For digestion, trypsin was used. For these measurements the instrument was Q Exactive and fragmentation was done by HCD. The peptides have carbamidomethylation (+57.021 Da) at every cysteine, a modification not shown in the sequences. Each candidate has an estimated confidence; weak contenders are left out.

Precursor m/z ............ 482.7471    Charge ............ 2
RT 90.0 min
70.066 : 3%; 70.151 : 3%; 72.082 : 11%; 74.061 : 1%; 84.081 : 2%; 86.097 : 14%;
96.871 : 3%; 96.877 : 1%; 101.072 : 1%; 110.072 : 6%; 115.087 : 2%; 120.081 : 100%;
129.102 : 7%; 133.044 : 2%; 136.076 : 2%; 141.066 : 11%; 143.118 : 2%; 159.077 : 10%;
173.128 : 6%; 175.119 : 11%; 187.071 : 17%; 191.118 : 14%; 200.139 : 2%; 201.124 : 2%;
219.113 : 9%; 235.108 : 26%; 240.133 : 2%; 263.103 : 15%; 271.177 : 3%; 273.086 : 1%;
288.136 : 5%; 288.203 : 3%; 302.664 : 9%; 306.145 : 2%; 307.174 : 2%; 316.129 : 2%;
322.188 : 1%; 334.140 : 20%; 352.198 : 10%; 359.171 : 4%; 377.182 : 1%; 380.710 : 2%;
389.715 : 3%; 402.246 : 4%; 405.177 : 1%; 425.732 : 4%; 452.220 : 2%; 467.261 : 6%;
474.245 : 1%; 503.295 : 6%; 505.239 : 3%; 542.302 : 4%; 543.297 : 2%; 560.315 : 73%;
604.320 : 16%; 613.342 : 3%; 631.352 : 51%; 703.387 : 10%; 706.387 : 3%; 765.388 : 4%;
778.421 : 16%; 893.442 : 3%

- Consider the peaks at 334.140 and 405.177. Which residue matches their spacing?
  The spacing of 71.037 matches alanine (A), whose residue mass is 71.037.

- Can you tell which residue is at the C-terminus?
  Residue: arginine (R).

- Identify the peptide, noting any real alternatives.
  ADFAGTNLR
Conf.: 0.99

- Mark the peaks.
  y1 (175.12) | y2 (288.20) | y3 (402.25) | y4 (503.30) | y5 (560.32) | y6 (631.35) | y7 (778.42) | y7++ (389.72) | y8 (893.44) | b2 (187.07) | b3 (334.14) | b4 (405.18) | y2-NH3 (271.18) | y5-H2O (542.30) | y6-H2O (613.34) | y6-H2O++ (307.17) | y7-H2O++ (380.71) | b3-H2O (316.13) | a2 (159.08) | a3 (306.15) | a4 (377.18) | FA-CO internal (191.12) | FA internal (219.11) | DF-CO internal (235.11) | DF internal (263.10) | immonium T (74.06) | immonium L/I (86.10) | immonium F (120.08)

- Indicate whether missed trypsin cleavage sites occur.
  No.

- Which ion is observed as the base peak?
  m/z 120.081, ion immonium F, the immonium ion of phenylalanine.